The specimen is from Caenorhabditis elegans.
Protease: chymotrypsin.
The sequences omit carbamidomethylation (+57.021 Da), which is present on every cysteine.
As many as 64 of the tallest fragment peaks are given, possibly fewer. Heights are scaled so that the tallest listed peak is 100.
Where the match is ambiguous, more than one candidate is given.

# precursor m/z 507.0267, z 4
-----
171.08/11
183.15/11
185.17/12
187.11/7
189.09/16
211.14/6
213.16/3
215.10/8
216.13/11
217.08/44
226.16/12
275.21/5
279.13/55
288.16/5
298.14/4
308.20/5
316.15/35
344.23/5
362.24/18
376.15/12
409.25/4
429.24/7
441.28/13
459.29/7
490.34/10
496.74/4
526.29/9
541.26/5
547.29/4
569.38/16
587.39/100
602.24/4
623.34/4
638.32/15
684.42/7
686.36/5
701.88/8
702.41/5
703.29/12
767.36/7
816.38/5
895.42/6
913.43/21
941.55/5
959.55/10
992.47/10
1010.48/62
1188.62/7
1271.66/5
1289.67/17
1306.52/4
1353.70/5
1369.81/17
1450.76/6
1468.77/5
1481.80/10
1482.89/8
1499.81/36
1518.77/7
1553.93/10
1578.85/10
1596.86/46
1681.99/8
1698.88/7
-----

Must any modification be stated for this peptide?
The answer is no.

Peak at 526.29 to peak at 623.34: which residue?
The separation is 97.05, consistent with proline (P) at residue mass 97.05.

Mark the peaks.
y5 587.39 | y14 1596.86 | b2 217.08 | y13 1499.81 | b3 316.15 | y3 362.24 | y11 1289.67 | a2 189.09 | y5-H2O 569.38 | PPLTND internal 638.32 | PKSK internal 441.28 | VL-CO internal 185.17 | PK internal 226.16 | KS internal 216.13 | LP-CO internal 183.15 | y4 490.34 | y8 959.55 | y13-H2O 1481.80 | y14-H2O 1578.85 | b5 526.29 | y12++ 701.88 | DV internal 215.10 | y10 1188.62 | b4 429.24 | DV-CO internal 187.11 | LP internal 211.14 | y8-H2O 941.55 | y6 702.41 | y2 275.21 | a3 288.16 | y11-H2O 1271.66 | y3-H2O 344.23 | PLTND internal 541.26 | LPP internal 308.20 | b3-H2O 298.14 | PPLT internal 409.25 | b6 623.34 | VL internal 213.16

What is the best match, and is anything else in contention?
* TDVLPPLTNDEKDPKSKK	high

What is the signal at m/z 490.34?
You are looking at y4 at m/z 490.34, which corresponds to the last 4 residues (KSKK), charge 1+.

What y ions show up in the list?
y2, y3, y4, y5, y6, y8, y10, y11, y12, y13 and y14.

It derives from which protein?
Elongation factor Tu, mitochondrial (tufm-1, G5ECM6), residues 435 to 452; it is shared, with other genes numbering 1.

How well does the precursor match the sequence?
With a calculated m/z of 507.0270, the error comes to -0.6 ppm.